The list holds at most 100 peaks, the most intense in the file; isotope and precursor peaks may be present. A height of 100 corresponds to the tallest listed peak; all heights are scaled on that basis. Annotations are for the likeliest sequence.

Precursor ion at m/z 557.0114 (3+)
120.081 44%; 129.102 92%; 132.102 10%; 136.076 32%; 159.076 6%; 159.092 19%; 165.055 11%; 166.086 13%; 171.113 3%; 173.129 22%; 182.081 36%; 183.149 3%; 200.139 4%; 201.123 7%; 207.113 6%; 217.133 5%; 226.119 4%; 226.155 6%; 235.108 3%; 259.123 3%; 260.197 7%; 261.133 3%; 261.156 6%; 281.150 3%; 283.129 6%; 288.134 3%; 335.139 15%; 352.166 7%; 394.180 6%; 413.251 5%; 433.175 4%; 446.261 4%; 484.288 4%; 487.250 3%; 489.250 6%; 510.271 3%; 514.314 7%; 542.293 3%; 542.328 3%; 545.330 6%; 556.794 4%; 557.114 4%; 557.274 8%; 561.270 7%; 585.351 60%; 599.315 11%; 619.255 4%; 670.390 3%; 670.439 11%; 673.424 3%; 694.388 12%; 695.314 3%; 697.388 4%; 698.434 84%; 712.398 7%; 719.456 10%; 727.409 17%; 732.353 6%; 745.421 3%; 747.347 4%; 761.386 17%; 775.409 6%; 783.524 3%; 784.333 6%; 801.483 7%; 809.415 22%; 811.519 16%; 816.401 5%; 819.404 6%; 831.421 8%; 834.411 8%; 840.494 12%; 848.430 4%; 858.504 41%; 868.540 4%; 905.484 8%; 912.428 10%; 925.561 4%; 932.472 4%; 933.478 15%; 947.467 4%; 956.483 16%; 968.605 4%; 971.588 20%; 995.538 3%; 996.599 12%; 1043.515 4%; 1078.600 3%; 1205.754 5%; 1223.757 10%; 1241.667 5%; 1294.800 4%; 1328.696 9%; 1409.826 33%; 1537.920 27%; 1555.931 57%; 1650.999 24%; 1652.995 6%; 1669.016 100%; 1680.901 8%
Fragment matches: 1669.016 [precursor], 698.434 [b6], 585.351 [b5], 120.081 [imm. F], 858.504 [y9], 1409.826 [b14], 1537.920 [b15], 971.588 [y10], 811.519 [b7], 996.599 [b10], 840.494 [y9-H2O], 670.439 [a6], 1223.757 [b12], 132.102 [y1], 801.483 [y8], 260.197 [y2], 514.314 [b4], 545.330 [y5], 1205.754 [b12-H2O], 868.540 [b8], 925.561 [b9], 446.261 [y4], 968.605 [a10], 1294.800 [b13], 673.424 [y6], 783.524 [a7]
Best hit: RPFLAILGGAKVADKI (confident)
Molecular formula: C78H133N21O19 | Precursor error: +2.2 ppm | Explained intensity: 43% | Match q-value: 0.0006 | Measured neutral mass: 1668.012 Da | Stretches of unproven order: R1-L4
Probable second peptide in the scan: ASFDGRISVY, 2+, precursor 557.78. Ions: 159.076 [b2], 182.081 [y1], 281.150 [y2], 694.388 [y6], 809.415 [y7], 834.411 [b8], 933.478 [b9], 956.483 [y8], 1043.515 [y9]

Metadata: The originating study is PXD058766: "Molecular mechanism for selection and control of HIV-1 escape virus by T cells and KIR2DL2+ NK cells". Organisms in this study: Homo sapiens and Human immunodeficiency virus 1. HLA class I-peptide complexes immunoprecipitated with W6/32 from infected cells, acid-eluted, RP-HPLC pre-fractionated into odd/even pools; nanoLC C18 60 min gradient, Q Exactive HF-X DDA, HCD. Sample details: strain: CD4.221-C*12:02; material: B lymphoblastoid cells; treatment: HIV-1 NL4-3 PolV472A infection; genotype: virus Pol V472A mutant; time: 3 days post infection; extract: HLA class I peptides (W6/32 immunoprecipitation); fraction: even fraction pool. These peptides were analyzed without prior protease digestion.